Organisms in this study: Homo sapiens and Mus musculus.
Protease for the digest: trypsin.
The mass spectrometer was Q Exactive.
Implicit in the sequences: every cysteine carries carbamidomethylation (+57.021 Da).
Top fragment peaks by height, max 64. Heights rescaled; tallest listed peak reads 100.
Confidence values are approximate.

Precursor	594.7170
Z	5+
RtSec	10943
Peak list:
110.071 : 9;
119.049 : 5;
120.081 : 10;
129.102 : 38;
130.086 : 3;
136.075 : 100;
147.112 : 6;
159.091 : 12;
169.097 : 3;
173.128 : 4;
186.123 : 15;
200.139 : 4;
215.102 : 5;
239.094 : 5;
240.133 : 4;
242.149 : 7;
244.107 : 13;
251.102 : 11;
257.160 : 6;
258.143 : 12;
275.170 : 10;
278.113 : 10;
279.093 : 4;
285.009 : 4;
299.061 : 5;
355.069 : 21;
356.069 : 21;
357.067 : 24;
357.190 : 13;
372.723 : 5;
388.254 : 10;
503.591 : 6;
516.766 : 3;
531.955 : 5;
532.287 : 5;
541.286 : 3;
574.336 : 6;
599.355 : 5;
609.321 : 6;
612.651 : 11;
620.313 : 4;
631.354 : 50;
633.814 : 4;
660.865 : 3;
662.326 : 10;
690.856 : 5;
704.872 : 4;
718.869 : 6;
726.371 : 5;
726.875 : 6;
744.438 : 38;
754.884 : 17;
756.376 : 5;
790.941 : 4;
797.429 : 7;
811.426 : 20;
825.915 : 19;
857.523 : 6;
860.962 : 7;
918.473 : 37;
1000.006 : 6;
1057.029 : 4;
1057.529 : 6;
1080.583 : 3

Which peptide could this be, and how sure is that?
GKPEAHFSLIHYAGIVDYNIIGWLQK, 99%

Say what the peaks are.
110.071 H immonium; 120.081 F immonium; 129.102 y1-H2O; 130.086 y1-NH3; 136.075 Y immonium; 147.112 y1; 159.091 W immonium; 169.097 b2-NH3; 186.123 b2; 215.102 int VD; 242.149 int LQ; 244.107 int GW; 257.160 y2-H2O; 258.143 y2-NH3; 275.170 y2; 278.113 int YN; 357.190 int IGW; 372.723 y6++; 388.254 y3; 503.591 b14+++; 541.286 b15+++; 574.336 y4; 609.321 b11++; 612.651 b17+++; 620.313 b6; 631.354 y5; 690.856 b12++; 726.371 b13++; 726.875 b13++ isotope; 744.438 y6; 754.884 b14++; 811.426 b15++; 857.523 y7; 860.962 b16++; 918.473 b17++; 1000.006 b18++; 1057.029 b19++; 1057.529 b19++ isotope; 1080.583 b10

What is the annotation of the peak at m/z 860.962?
The ion b16++ accounts for m/z 860.962: the first 16 residues (GKPEAHFSLIHYAGIV), charge 2+.

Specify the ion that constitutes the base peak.
m/z 136.075 corresponds to Y immonium, i.e. the immonium ion of tyrosine.

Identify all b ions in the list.
b2, b6, b10, b11, b12, b13, b14, b15, b16, b17, b18 and b19.

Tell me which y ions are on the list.
y1, y2, y3, y4, y5, y6 and y7.